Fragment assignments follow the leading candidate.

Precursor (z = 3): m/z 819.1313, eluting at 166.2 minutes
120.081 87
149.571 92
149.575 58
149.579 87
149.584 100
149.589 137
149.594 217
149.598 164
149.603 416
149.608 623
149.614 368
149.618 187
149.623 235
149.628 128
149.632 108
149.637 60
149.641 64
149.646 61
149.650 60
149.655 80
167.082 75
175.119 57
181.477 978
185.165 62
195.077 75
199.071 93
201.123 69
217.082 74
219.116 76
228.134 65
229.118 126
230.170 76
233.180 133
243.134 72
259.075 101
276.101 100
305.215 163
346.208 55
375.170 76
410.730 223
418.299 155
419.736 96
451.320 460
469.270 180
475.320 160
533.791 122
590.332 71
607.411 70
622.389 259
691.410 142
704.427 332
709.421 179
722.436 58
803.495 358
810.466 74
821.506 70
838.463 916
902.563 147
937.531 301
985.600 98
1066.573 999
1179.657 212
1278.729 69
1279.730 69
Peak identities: none made
Possible sequences: unidentified
Neutral mass: 2454.372 Da

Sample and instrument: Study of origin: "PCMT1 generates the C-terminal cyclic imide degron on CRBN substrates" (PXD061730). Organisms in this study: Homo sapiens and Mus musculus. Sample conditions: run type: fraction series; material: hippocampus; tmt channels: wild type and Crbn knockout mice (4 each); fraction: 4. Enzymatic digestion was performed using trypsin. Instrument = Orbitrap Eclipse; fragmentation = HCD.